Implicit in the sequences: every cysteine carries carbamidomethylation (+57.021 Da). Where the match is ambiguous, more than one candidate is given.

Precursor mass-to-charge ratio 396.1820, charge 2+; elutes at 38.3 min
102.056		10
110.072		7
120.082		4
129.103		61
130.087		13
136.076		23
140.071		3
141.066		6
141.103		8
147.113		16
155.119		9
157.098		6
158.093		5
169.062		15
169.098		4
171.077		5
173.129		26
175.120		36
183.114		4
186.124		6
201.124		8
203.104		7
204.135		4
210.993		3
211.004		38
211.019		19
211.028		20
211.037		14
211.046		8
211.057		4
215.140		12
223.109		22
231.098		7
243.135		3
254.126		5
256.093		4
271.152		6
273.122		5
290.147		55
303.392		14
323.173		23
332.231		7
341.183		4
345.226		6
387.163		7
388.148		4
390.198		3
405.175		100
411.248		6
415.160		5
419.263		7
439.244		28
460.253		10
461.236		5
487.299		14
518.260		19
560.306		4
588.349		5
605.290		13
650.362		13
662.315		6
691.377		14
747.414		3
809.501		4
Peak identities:
- 102.056: a1
- 158.093: y1-NH3
- 169.062: b2-H2O
- 175.120: y1
- 256.093: b3-H2O
- 273.122: y2-NH3
- 290.147: y2
- 387.163: y3-H2O
- 388.148: y3-NH3
- 405.175: y3
- 518.260: y4
- 605.290: y5
- 662.315: y6
First choice: EGSLDDR
Assignment confidence: high, 99%
Molecular formula: C30H50N10O15
Precursor error: +4.7 ppm
Matched intensity: 34%
Backbone bonds with an ion: 6 of 6
Protein match: Small ribosomal subunit protein uS2m (mRpS2, Q8MSS7)
Protein positions: 74-80
Organism: Drosophila melanogaster
Order not shown by the fragments: none

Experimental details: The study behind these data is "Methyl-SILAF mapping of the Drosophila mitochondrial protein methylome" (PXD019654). Species of origin: Drosophila melanogaster. The peptides come from proteins digested with trypsin. The fragments were produced by HCD.